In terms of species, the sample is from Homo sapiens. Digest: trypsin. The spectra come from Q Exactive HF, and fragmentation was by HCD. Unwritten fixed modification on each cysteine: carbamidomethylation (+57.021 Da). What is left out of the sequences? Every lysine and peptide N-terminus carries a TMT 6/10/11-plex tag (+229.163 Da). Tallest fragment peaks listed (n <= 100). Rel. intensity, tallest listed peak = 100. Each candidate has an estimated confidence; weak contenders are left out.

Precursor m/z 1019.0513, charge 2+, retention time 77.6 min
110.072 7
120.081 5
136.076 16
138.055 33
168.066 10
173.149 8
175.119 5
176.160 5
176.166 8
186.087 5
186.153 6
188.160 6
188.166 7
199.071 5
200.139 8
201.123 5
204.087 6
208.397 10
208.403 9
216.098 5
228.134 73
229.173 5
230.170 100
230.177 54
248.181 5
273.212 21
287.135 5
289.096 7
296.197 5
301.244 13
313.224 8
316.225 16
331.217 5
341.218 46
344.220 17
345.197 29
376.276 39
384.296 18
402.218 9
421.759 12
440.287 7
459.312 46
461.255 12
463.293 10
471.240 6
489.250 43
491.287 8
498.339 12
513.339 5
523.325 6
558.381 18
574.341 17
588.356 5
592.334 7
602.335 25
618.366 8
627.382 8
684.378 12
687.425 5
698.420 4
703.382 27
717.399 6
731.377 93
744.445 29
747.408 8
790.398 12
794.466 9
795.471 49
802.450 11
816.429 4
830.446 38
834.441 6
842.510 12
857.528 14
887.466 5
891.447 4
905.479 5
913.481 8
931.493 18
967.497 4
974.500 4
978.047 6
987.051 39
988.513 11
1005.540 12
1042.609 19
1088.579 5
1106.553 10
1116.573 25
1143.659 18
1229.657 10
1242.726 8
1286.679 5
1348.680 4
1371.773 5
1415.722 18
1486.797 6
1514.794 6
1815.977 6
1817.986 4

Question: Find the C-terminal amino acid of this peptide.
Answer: Lysine, written K.

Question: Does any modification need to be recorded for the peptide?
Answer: Yep: oxidation on M14.

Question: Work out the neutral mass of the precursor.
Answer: Neutral mass = 2 × (m/z − 1.00728) = 2036.088 Da.

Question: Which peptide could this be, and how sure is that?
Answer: DGSLEVTGQLGEVM[Oxidation]K (99%)

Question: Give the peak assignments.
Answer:
| m/z | ion |
|---|---|
| 230.17 | cleaved tag |
| 731.38 | b5 |
| 459.31 | y2-CH4SO |
| 489.25 | b3 |
| 987.05 | precursor-CH4SO++ |
| 376.28 | y1 |
| 830.45 | b6 |
| 345.20 | b1 |
| 744.45 | y5-CH4SO |
| 703.38 | a5 |
| 602.34 | b4 |
| 1116.57 | b9 |
| 1042.61 | y8-CH4SO |
| 558.38 | y3-CH4SO |
| 931.49 | b7 |
| 1415.72 | b12 |
| 1143.66 | y9-CH4SO |
| 574.34 | a4 |
| 857.53 | y6-CH4SO |
| 461.26 | a3 |
| 988.51 | b8 |
| 802.45 | a6 |
| 1229.66 | b10 |
| 402.22 | b2 |
| 1242.73 | y10-CH4SO |
| 913.48 | b7-H2O |
| 1486.80 | a13 |
| 471.24 | b3-H2O |
| 1514.79 | b13 |
| 1088.58 | a9 |
| 687.43 | y4-CH4SO |
| 287.14 | int. TGQ |
| 1371.77 | y11-CH4SO |
| 1286.68 | b11 |

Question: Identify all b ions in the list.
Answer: b1, b2, b3, b4, b5, b6, b7, b8, b9, b10, b11, b12 and b13.

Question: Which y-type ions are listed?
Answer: y1.

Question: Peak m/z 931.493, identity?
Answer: The ion observed at m/z 931.493 is b7. It represents the first 7 residues (DGSLEVT), charge 1+.

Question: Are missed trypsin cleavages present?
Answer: No missed sites.